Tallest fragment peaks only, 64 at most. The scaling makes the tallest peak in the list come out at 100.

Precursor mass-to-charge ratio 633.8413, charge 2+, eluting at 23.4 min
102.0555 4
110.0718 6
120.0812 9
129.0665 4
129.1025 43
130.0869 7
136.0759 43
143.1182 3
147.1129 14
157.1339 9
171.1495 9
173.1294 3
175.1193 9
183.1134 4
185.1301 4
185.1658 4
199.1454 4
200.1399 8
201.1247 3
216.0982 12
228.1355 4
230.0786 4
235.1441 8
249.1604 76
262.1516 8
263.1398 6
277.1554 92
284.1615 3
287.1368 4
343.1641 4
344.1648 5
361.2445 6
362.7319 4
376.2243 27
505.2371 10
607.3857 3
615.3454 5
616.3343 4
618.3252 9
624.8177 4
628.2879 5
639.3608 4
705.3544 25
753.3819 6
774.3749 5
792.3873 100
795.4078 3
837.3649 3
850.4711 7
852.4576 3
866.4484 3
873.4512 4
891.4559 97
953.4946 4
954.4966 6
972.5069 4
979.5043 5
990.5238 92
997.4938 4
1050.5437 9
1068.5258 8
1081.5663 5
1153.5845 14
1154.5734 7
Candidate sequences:
1. IYVVSSLNESR | 99%
Calculated monoisotopic mass: 1265.6616 Da
Error: +5.1 ppm
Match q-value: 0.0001
Protein match: Conserved hypothetical archaeal protein (MMP0296, Q6M0H4)
Location: 265-275
Protein's organism: Methanococcus maripaludis
Measured neutral mass: 1265.668 Da
Annotated peaks:
102.0555 → immonium E
136.0759 → immonium Y
171.1495 → internal-VV-28
173.1294 → internal-SL-28
175.1193 → y1
183.1134 → internal-SL-18
199.1454 → internal-VV
200.1399 → internal-LN-28
201.1247 → internal-SL
228.1355 → internal-LN
235.1441 → internal-YV-28
249.1604 → a2
262.1516 → y2
263.1398 → internal-YV
277.1554 → b2
376.2243 → b3
505.2371 → y4
618.3252 → y5
705.3544 → y6
774.3749 → y7-18
792.3873 → y7
873.4512 → y8-18
891.4559 → y8
972.5069 → y9-18
990.5238 → y9
1153.5845 → y10
Probable co-eluting peptide: TNAENEFVTIK/2 at m/z 633.33, with y1 147.1129, b2 216.0982, b3 287.1368, y3 361.2445, y5 607.3857, y7 850.4711, y9 1050.5437

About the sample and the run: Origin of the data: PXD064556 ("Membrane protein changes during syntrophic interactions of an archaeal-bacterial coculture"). Species listed for the study: Nitratidesulfovibrio vulgaris str. Hildenborough and Methanococcus maripaludis S2. Experimental condition: treatment: monoculture; material: whole cells; medium: CCMA medium, anaerobic, 37 °C; time: stationary phase. Peptides were generated by digestion with trypsin. The peptide ions were fragmented by HCD; the mass spectrometer was Orbitrap Exploris 480.